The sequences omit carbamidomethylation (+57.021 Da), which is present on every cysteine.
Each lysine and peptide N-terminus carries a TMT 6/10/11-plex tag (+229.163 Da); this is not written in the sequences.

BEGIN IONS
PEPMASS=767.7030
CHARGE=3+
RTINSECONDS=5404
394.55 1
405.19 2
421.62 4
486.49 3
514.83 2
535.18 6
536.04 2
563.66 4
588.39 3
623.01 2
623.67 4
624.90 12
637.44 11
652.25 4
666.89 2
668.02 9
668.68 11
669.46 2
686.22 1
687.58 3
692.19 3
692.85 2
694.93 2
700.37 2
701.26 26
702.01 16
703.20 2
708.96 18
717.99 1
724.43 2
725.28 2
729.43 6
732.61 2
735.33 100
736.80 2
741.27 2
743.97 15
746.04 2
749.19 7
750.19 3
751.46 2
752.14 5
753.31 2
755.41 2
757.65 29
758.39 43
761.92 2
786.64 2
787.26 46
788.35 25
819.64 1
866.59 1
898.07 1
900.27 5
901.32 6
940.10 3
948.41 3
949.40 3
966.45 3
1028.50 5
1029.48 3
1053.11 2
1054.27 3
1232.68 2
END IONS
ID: REES[+79.9663]EEGFQIPATITER (confidence 0.99)
Modifications: phosphorylation on S4
Calculated mass: 2300.0889 Da
Precursor error: -0.7 ppm
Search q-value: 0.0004
Species: Mus musculus
Precursor neutral mass: 2300.087 Da
Residues whose order the peaks leave open: R1-S4, P11-R17
Annotation:
735.33  precursor-H3PO4+++
787.26  y7
757.65  b10++ or b11-H3PO4++
701.26  b9++
788.35  y7 13C
708.96  b10-H3PO4++
637.44  b8++
535.18  b6++
652.25  b9-H3PO4++
563.66  b7++
421.62  b5-H3PO4++
1232.68  y11
746.04  y13++

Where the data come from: The origin of the sample is Mus musculus. Peptides were produced with trypsin as the protease. Frag. method: CID. Fragments were measured at unit resolution, so match them within 0.5 m/z.